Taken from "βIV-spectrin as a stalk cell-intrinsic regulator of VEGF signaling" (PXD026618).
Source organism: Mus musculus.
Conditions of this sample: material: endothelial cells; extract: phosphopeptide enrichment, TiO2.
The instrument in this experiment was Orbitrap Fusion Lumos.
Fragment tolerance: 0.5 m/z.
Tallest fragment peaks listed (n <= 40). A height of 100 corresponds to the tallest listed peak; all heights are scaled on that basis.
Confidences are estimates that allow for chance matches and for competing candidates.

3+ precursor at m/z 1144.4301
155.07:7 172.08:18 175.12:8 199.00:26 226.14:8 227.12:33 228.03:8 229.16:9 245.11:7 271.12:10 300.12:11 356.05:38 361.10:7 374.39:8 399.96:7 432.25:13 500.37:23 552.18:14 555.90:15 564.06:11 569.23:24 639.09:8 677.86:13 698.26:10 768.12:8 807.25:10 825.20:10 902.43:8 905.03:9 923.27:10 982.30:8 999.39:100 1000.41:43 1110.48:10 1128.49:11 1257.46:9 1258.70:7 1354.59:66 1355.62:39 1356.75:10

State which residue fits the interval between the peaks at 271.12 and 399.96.
The two peaks differ by 128.84; this matches glutamate (E), residue mass 129.04.

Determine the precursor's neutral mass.
Computed: 3430.268 Da. Method: (m/z − 1.00728) × 3.

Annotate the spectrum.
y1 175.12 | y2 361.10 | y3 432.25 | y4 569.23 | y5 698.26 | y7 902.43 | y8 999.39 | y8²⁺ 500.37 | y9 1128.49 | y10 1257.46 | y11 1354.59 | y11²⁺ 677.86 | b2 172.08 | b3 271.12 | b4 399.96 | y4-NH3 552.18 | y9-H2O 1110.48 | b2-NH3 155.07 | b5-NH3 564.06 | y8 13C 1000.41 | y11 13C 1355.62

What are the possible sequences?
GNVET(+79.97)S(+79.97)S(+79.97)EDEDDLADLFPEEPGFEHAWR
Conf.: 99%

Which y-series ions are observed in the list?
y1, y2, y3, y4, y5, y7, y8, y9, y10 and y11.

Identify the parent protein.
ESF1 homolog (Esf1, Q3V1V3), residues 301 to 328.

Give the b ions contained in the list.
b2, b3 and b4.

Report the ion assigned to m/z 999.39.
That's y8 at m/z 999.39, in other words the last 8 residues (PGFEHAWR), charge 1+.